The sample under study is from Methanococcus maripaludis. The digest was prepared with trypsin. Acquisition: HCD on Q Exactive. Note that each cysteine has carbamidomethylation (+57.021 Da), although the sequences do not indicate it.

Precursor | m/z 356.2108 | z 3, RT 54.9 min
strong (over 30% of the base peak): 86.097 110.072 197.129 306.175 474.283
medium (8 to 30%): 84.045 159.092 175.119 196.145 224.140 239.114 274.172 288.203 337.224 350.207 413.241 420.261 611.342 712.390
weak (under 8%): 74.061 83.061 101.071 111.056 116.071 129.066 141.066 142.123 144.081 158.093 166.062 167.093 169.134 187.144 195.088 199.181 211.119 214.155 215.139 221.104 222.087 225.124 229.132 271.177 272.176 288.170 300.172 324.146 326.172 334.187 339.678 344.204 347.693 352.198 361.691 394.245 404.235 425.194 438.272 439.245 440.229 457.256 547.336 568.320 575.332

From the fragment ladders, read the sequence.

The precursor m/z of 356.2108 at charge 3+ translates to a neutral mass of 1065.611 Da.

With water plus a proton (19.018) as the starting point, the y ladder from the C-terminus reads:
y1 175.119: +156.101 = R
y2 288.203: +113.084 = L/I
y3 474.283: +186.080 = W
y4 611.342: +137.059 = H
y5 712.390: +101.048 = T
From the last y ion up to MH+: 354.23 = a gap, not read here

That gives <gap 354.23>THWLR; these steps do not settle the rest. L is written for L/I.

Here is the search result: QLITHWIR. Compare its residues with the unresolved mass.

QLI weighs 354.227, for the gap of 354.23.
Peptide mass: 1065.608 Da (calculated).

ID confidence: 0.99
Fragment annotation:
175.119 y1
288.203 y2
474.283 y3
611.342 y4
306.175 y4^2+
712.390 y5
413.241 y6^2+
158.093 y1-NH3
271.177 y2-NH3
457.256 y3-NH3
229.132 y3-NH3^2+
347.693 y5-H2O^2+
404.235 y6-H2O^2+
224.140 b2-H2O
225.124 b2-NH3
337.224 b3-H2O
438.272 b4-H2O
575.332 b5-H2O
288.170 b5-H2O^2+
101.071 a1
214.155 a2
350.207 precursor-H2O^3+
187.144 internal IT-CO
197.129 internal IT-H2O
211.119 internal TH-CO
215.139 internal IT
221.104 internal TH-H2O
239.114 internal TH
272.176 internal WI-CO
300.172 internal WI
324.146 internal HW
334.187 internal ITH-H2O
352.198 internal ITH
425.194 internal THW
74.061 T immonium
84.045 Q-NH3 immonium
86.097 L/I immonium
110.072 H immonium
159.092 W immonium